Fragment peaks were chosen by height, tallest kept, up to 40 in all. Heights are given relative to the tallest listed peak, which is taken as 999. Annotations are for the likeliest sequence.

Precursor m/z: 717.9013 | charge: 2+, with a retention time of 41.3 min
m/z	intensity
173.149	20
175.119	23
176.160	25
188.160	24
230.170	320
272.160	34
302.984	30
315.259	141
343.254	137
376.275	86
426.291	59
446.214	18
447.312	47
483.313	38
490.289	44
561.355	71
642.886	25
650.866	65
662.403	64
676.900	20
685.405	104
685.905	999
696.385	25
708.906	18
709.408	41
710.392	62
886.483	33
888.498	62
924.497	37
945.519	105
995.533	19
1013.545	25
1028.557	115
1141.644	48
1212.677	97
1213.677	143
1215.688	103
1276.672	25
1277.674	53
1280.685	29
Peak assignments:
376.275: y1 +K[+229.1629]
447.312: y2 +A
561.355: y3 +N
662.403: y4 +T
888.498: y6 +PE
945.519: y7 +G
343.254: b1 +[+229.1629]-L
490.289: b2 +M[+15.9949]
1028.557: y8-CH4SO
426.291: b2-CH4SO
483.313: b3-CH4SO
709.408: b5-CH4SO
924.497: b7-CH4SO
995.533: b8-CH4SO
315.259: a1
685.905: p-CH4SO++
708.906: p-H2O++
230.170: cleaved tag
Putative IDs: {"[+229.1629]-LM[+15.9949]GPETNAK[+229.1629]": "99%"}
Monoisotopic mass: 1433.7954 Da
Error: -5.1 ppm
Explained intensity: 70%
Protein match: Glycogen debranching enzyme (AGL, A8BQB4)
Location: 1469-1477
Species: Equus caballus

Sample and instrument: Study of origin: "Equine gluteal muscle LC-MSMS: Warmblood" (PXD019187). Sample organism: Equus caballus. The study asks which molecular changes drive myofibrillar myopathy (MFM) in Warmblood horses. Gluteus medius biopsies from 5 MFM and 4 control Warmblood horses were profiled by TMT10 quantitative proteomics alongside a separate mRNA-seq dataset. The sample: strain: Warmblood; material: gluteus medius muscle; mixed groups: myofibrillar myopathy and control horses in one TMT10 set; extract: RIPA buffer protein extract, tryptic peptides. The proteins underwent trypsin digestion. Instrument | Q Exactive HF.